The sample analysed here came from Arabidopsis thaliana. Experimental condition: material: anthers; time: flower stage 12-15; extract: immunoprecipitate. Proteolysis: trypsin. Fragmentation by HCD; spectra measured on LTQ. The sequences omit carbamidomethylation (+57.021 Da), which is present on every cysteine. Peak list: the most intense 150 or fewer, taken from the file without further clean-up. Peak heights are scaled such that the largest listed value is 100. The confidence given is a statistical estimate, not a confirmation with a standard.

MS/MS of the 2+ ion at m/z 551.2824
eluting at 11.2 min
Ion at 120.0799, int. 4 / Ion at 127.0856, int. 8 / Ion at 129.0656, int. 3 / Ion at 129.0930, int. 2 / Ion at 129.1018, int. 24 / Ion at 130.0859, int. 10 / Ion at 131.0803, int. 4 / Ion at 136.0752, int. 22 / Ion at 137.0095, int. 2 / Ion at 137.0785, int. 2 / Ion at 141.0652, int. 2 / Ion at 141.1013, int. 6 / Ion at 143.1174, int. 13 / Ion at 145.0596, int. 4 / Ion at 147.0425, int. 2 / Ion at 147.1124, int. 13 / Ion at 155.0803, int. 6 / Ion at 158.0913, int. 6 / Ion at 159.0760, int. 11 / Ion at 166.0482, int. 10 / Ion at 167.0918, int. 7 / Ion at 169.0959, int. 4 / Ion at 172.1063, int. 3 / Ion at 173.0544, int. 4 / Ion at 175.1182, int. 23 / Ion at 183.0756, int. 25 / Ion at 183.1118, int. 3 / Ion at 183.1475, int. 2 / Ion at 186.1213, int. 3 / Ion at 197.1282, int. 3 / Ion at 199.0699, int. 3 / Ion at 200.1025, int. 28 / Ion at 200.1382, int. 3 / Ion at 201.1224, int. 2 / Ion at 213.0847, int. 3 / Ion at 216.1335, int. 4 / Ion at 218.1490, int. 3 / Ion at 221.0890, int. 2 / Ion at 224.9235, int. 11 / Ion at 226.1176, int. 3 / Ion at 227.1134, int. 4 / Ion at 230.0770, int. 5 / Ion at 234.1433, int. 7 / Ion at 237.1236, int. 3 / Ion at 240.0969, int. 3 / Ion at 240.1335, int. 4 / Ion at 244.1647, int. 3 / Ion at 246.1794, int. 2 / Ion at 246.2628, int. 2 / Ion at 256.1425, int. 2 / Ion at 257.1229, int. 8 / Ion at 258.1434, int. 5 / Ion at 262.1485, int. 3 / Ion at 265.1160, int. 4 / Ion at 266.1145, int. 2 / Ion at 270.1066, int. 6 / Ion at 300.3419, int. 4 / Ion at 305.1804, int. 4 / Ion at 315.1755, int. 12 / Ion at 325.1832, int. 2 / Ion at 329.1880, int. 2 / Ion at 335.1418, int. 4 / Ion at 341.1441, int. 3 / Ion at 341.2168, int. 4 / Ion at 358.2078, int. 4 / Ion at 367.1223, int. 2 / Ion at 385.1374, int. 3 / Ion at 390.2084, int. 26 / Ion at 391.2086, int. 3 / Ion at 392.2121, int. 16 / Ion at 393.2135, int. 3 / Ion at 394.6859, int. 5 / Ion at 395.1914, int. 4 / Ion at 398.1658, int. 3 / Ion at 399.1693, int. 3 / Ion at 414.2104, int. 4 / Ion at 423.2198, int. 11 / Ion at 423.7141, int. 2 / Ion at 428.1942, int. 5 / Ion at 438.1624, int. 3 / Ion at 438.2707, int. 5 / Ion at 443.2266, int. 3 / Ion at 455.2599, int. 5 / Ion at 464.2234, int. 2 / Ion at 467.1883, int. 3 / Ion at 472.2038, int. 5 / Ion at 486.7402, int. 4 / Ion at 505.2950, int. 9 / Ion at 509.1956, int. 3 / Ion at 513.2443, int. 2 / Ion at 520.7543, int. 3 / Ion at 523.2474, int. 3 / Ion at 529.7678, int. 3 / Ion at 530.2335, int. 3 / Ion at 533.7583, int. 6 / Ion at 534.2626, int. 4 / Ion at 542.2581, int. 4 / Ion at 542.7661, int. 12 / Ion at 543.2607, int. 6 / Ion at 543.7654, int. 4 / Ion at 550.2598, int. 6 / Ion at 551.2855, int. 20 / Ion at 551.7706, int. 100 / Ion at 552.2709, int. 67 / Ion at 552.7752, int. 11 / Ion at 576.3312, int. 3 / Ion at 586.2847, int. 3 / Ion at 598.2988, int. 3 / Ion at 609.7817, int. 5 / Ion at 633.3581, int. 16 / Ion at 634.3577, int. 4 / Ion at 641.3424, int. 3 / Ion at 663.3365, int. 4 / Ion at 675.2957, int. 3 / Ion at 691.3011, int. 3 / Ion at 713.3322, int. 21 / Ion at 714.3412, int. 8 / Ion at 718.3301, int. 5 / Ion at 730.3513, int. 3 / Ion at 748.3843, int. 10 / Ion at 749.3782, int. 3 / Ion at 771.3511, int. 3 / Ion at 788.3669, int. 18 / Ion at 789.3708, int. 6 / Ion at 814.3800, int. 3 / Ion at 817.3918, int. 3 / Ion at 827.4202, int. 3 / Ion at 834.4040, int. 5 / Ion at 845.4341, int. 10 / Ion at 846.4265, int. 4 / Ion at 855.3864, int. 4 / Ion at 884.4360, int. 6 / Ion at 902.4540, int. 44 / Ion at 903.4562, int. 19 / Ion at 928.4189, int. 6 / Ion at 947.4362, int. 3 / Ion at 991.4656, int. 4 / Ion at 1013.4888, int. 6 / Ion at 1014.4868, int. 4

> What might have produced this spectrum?
AQGPDGAISASK (99%)

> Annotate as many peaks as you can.
129.1018 (y1-18), 130.0859 (y1-17), 147.1124 (y1), 172.1063 (a2), 183.0756 (b2-17), 200.1025 (b2), 216.1335 (y2-18), 234.1433 (y2), 240.0969 (b3-17), 257.1229 (b3), 270.1066 (int GPD), 305.1804 (y3), 341.1441 (int PDGA), 392.2121 (y4), 393.2135 (y4 isotope), 398.1658 (int QGPD), 414.2104 (y9-18^2+), 423.2198 (y9^2+), 505.2950 (y5), 509.1956 (b6-17), 542.7661 (p-17^2+), 576.3312 (y6), 633.3581 (y7), 634.3577 (y7 isotope), 748.3843 (y8), 827.4202 (y9-18), 845.4341 (y9), 884.4360 (y10-18), 902.4540 (y10), 903.4562 (y10 isotope), 1013.4888 (y11-17), 1014.4868 (y11-17 isotope)

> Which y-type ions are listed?
y1, y2, y3, y4, y5, y6, y7, y8, y9 and y10.